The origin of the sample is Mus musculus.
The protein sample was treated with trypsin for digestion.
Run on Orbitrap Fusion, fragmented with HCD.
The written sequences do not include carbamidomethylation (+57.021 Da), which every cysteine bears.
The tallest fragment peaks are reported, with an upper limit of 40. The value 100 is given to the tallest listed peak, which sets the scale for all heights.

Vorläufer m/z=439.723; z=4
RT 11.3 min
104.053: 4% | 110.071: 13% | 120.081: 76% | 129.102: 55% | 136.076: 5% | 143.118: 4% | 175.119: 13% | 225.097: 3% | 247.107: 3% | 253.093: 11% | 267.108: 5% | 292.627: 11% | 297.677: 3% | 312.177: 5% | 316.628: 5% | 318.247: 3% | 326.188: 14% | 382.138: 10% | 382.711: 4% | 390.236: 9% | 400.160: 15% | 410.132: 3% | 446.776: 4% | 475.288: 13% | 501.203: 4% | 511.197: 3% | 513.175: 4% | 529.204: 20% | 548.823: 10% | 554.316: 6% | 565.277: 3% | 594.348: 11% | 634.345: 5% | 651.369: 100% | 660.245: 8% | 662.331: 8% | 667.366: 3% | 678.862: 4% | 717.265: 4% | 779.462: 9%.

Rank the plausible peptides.
FDHEMFGLKPK(gg)HR
Conf.: confident

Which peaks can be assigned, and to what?
y1 175.119, y2 312.177, y3 554.316, y4 651.369, y4^2 326.188, y5 779.462, y5^2 390.236, y6^2 446.776, y7^2 475.288, y8^2 548.823, y10^2 678.862, b3 400.160, b4 529.204, b5 660.245, y4-NH3 634.345, b4-H2O 511.197, internal DH-CO 225.097, internal DH 253.093, internal HE 267.108, internal DHE 382.138, internal DHEM 513.175, M immonium 104.053, H immonium 110.071, F immonium 120.081

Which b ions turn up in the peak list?
b3, b4 and b5.

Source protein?
Flavin-containing monooxygenase 5 (Fmo5, P97872), residues 265 to 277.